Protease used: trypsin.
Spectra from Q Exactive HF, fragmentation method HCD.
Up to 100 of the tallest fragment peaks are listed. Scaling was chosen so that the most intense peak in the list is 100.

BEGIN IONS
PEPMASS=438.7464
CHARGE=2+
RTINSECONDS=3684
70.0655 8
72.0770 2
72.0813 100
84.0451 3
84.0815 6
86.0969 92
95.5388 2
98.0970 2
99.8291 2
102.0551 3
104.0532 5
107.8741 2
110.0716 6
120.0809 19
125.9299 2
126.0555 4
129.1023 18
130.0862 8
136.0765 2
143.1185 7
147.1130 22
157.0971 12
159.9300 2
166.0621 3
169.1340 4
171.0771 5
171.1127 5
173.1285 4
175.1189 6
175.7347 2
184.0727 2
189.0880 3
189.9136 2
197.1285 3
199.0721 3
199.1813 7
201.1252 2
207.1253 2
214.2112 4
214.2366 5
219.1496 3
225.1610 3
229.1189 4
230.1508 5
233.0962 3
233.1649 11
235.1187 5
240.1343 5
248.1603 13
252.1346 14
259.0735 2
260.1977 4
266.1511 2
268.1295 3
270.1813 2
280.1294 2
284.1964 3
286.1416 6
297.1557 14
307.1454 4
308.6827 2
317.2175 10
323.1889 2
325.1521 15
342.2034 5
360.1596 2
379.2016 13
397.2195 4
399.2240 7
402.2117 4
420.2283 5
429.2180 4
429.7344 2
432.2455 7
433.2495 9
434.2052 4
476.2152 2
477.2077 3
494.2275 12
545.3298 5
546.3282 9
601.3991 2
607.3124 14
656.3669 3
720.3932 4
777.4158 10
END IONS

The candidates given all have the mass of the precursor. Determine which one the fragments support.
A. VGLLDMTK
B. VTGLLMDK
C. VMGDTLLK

Answer: A, VGLLDMTK. The matched b and y ions number 9 for A, 3 for B and 3 for C.

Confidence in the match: 0.99
Peak assignments: imm. V 72.0813 | imm. K-NH3 84.0815 | imm. L/I 86.0969 | imm. M 104.0532 | a2 129.1023 | y1-NH3 130.0862 | internal-GL-CO 143.1185 | y1 147.1130 | b2 157.0971 | internal-GL 171.1127 | internal-LD-CO 201.1252 | internal-LD 229.1189 | y2-H2O 230.1508 | internal-MT 233.0962 | y2 248.1603 | b3 270.1813 | internal-GLL 284.1964 | internal-LLD 342.2034 | internal-LDM 360.1596 | y3 379.2016 | internal-GLLD 399.2240 | y4-H2O 476.2152 | y4 494.2275 | y5 607.3124 | y6 720.3932 | y7 777.4158